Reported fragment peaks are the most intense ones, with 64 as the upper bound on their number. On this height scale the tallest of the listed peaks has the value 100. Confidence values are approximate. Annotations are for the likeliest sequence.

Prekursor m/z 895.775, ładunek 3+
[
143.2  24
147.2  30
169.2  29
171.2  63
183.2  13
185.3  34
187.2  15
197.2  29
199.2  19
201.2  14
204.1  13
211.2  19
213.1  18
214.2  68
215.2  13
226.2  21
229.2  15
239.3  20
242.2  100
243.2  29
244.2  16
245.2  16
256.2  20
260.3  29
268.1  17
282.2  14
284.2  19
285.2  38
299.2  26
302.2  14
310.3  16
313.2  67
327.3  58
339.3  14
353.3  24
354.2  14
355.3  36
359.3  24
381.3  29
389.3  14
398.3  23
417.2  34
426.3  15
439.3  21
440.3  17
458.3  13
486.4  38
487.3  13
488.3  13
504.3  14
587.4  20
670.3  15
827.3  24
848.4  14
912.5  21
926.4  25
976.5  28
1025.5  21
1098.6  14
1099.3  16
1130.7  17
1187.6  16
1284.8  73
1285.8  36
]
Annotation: 147.2 [y1] | 260.3 [y2] | 359.3 [y3] | 458.3 [y4] | 587.4 [y5] | 1187.6 [y10] | 1284.8 [y11] | 1130.7 [y20++] | 171.2 [b2] | 242.2 [b3] | 313.2 [b4] | 426.3 [b5] | 143.2 [a2] | 214.2 [a3] | 285.2 [a4] | 398.3 [a5] | 1285.8 [y11 isotope]
Best match: VAAALPGM[Oxidation]DSTENKPPEDMQEVVLK
Assignment confidence: very likely
Formula: C114H189N29O41S2
Monoisotopic mass: 2684.3037 Da
Bonds covered: 11 of 24
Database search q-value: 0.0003
Source protein: Ras-related protein Rab6 isoform X2 (409004, A0A7M7R385)
Position in protein: 170-194
Species: Apis mellifera

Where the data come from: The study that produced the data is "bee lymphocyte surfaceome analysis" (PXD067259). Sample species: Apis mellifera. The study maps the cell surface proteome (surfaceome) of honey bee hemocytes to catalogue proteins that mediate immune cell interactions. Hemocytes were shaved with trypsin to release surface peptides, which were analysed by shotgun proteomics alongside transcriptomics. Sample details: material: hemocytes; extract: cell-surface tryptic shaving peptides. The protease here was trypsin. Spectra were recorded on Orbitrap Exploris 240 using HCD fragmentation. The fragment scans are low resolution (about ±0.5 m/z).